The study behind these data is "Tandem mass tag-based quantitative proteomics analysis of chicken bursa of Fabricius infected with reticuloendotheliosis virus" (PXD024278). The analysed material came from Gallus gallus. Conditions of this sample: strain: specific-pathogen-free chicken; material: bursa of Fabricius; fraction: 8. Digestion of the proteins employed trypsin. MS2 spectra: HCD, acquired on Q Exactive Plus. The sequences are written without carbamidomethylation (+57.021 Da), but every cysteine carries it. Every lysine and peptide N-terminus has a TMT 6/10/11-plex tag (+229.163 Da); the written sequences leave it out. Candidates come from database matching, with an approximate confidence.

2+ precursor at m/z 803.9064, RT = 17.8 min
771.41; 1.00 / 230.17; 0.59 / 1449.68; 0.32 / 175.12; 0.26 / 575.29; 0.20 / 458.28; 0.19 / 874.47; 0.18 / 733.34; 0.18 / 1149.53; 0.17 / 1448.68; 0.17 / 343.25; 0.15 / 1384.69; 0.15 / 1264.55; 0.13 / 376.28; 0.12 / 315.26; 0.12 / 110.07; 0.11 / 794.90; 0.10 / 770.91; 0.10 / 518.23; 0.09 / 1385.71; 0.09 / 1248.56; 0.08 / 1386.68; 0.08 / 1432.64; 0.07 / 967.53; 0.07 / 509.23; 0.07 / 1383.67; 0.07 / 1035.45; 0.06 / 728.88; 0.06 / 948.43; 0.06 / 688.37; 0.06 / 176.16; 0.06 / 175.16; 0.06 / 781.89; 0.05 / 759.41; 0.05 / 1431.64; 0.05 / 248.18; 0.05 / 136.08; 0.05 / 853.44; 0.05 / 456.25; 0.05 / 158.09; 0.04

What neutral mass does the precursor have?
By the relation M = (m/z − 1.00728) × 2, M is 1605.798 Da.

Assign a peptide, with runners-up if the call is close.
LDCDTNSVNLAR
Certainty: 0.99

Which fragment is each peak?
{"158.09": "y1-17", "175.12": "y1", "230.17": "intact tag", "315.26": "a1", "343.25": "b1", "456.25": "y4-17", "458.28": "b2", "733.34": "b4", "794.90": "prec-18^2", "874.47": "y8", "948.43": "b6", "1035.45": "b7", "1149.53": "y10", "1248.56": "b9", "1264.55": "y11"}